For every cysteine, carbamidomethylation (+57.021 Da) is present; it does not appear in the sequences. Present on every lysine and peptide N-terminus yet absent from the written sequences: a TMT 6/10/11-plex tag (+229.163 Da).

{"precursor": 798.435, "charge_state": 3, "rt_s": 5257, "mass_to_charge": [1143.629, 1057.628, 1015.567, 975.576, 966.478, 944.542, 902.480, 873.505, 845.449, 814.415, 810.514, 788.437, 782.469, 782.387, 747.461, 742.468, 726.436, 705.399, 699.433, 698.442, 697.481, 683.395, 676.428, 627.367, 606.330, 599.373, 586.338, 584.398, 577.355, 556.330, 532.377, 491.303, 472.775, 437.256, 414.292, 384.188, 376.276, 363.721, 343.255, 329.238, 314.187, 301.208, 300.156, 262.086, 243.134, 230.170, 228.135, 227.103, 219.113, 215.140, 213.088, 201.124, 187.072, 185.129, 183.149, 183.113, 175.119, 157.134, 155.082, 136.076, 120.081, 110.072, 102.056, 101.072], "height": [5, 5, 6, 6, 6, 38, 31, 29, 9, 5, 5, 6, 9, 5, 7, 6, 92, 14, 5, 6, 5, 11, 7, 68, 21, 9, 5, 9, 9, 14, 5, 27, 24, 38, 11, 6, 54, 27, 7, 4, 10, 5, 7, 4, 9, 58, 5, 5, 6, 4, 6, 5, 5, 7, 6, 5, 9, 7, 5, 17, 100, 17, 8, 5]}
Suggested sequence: TGPAAVFALEGALGGM(ox)VDDK
Probability correct: 99%
Close rivals: none
Elemental formula: C100[13C]8H175N23[15N]2O33S
Theoretical neutral mass: 2392.2714 Da
Intensity explained: 67%
Bond coverage: 11 of 19
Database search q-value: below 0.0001
Protein's organism: Mus musculus
Order not shown by the fragments: T1-A4, E10-L13, G14-M16
Explained peaks:
102.056: E immonium
120.081: F immonium
155.082: internal GP
157.134: internal AL-CO
185.129: internal AL
187.072: internal EG
215.140: internal LE-CO
219.113: internal FA
228.135: internal LGG
230.170: tag ion
243.134: internal LE
262.086: internal GGM(ox)
300.156: internal LEG
376.276: y1
491.303: y2
556.330: b4
599.373: a5
606.330: y3
627.367: b5
698.442: a6
705.399: y4
726.436: b6
788.437: y5-CH4SO
873.505: b7
902.480: y7-CH4SO
944.542: b8
966.478: y7
1015.567: y8-CH4SO
1057.628: b9
1143.629: y10-CH4SO

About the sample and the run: Sample organism: Mus musculus. Protease: trypsin. Spectra from Q Exactive HF.